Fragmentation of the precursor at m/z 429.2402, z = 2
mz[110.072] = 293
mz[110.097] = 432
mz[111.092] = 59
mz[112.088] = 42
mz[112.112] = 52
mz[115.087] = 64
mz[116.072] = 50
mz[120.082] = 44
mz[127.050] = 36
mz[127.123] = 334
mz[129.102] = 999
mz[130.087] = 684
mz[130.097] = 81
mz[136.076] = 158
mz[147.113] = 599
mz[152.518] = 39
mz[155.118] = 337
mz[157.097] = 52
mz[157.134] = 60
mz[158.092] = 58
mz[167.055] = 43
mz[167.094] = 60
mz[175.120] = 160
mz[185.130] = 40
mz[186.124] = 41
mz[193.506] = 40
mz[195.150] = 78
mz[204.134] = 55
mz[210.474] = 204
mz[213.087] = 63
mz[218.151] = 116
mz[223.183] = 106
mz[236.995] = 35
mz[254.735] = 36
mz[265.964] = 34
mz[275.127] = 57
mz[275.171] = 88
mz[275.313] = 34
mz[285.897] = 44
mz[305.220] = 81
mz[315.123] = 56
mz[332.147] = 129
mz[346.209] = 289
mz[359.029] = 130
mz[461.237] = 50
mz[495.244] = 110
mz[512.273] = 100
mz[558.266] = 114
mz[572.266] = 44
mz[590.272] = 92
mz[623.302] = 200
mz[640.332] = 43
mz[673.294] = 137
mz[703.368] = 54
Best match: [Delta:H(2)C(2)]-KLEDAGAK - 90%
Explained intensity: 54%
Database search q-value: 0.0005
Precursor neutral mass: 856.466 Da
Order taken from the database: L2-E3
Peaks accounted for: 129.102 (y_1-H2O) | 130.087 (y_1-NH3) | 147.113 (y_1) | 155.118 (b_1) | 127.123 (a_1) | 346.209 (y_4) | 623.302 (b_6-NH3) | 218.151 (y_2) | 495.244 (b_4-NH3) | 512.273 (b_4) | 275.171 (y_3) | 703.368 (y_7) | 461.237 (y_5) | 572.266 (y_6-H2O) | 640.332 (b_6)

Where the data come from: The sample comes from Cupriavidus necator H16. Biotinylated promoter DNA on streptavidin magnetic beads pulled down proteins from French-press lysates. Eluates were separated by SDS-PAGE, then in-gel reduced, alkylated and trypsin-digested, and desalted on C18 StageTips. Analysis used a 50 cm C18 nanoLC column on a Q Exactive HF, DDA top10 HCD. Proteins were subjected to digestion with trypsin. Run on Q Exactive HF. Fragments with a clear isotope pattern were recalculated as singly charged ions.